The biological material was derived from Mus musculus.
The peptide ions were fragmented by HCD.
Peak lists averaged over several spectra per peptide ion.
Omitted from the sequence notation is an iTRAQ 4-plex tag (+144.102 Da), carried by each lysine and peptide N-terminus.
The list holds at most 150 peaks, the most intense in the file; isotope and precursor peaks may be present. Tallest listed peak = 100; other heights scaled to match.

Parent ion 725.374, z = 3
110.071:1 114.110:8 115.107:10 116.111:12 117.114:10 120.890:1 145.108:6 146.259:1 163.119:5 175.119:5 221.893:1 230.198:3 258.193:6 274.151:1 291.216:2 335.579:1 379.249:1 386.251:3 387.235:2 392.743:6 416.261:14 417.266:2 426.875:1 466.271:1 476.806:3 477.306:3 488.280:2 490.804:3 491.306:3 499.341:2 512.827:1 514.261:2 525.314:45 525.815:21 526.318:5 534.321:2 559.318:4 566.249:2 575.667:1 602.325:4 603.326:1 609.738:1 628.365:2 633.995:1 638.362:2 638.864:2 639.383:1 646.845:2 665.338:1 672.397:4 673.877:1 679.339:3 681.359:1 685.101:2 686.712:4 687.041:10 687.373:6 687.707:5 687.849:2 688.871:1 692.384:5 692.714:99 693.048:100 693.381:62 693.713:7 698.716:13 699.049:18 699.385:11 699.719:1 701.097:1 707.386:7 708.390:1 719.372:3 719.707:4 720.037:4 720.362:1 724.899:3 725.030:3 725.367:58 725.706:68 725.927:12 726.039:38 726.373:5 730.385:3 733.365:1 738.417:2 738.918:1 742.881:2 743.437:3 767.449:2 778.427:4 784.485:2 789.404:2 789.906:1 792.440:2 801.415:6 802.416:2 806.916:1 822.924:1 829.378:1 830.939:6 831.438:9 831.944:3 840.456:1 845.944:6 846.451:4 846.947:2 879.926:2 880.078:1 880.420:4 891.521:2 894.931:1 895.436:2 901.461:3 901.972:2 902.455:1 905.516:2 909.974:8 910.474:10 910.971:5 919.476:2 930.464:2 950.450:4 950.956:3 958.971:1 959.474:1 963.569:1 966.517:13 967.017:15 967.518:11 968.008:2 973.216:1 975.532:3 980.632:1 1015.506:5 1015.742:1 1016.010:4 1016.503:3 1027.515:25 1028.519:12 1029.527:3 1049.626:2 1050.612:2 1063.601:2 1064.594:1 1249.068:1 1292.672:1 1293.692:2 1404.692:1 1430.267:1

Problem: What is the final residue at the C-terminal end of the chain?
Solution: Arginine [R].

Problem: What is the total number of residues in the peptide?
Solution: Length: 17 residues.

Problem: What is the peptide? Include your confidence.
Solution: LQLERPVS(ph)PEAQADLQR (confidence 0.99)

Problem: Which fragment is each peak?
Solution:
reporter: 114.11
reporter: 115.11
reporter: 116.11
reporter: 117.11
whole tag: 145.11
y1: 175.12
a1: 230.20
b1: 258.19
b2: 386.25
b5++: 392.74
y3: 416.26
y3 M+1: 417.27
b7++: 490.80
b7++ M+1: 491.31
b3: 499.34
y9++: 514.26
b8-H3PO4++: 525.31
b8-H3PO4++ M+1: 525.82
b8-H3PO4++ M+2: 526.32
y5: 602.33
y5 M+1: 603.33
b10-H3PO4++: 638.36
b10-H3PO4++ M+1: 638.86
b11-H3PO4++: 673.88
precursor-H3PO4+++: 692.71
precursor-H3PO4+++ M+1: 693.05
precursor-H3PO4+++ M+2: 693.38
precursor-H3PO4+++ M+3: 693.71
precursor-H2O+++: 719.37
precursor-H2O+++ M+1: 719.71
precursor-H2O+++ M+2: 720.04
precursor-H2O+++ M+3: 720.36
precursor+++: 725.37
precursor+++ M+1: 725.71
precursor+++ M+2: 726.04
precursor+++ M+3: 726.37
y6: 730.39
b5-NH3: 767.45
b5: 784.49
y14-H3PO4++: 789.40
y14-H3PO4++ M+1: 789.91
y7: 801.42
y7 M+1: 802.42
y14-H2O++: 829.38
b14-H3PO4++: 830.94
b14-H3PO4++ M+1: 831.44
b14-H3PO4++ M+2: 831.94
y15-H3PO4++: 845.94
y15-H3PO4++ M+1: 846.45
y15-H3PO4++ M+2: 846.95
b14++: 879.93
b14++ M+1: 880.42
y15++: 894.93
y15++ M+1: 895.44
y16-H3PO4++: 909.97
y16-H3PO4++ M+1: 910.47
y16-H3PO4++ M+2: 910.97
y8: 930.46
y16-NH3++: 950.45
y16-NH3++ M+1: 950.96
y16++: 958.97
y16++ M+1: 959.47
b7-NH3: 963.57
y9: 1027.52
y9 M+1: 1028.52
y9 M+2: 1029.53
b8-H3PO4: 1049.63
b8-H3PO4 M+1: 1050.61
y12-H3PO4: 1292.67
y12-H3PO4 M+1: 1293.69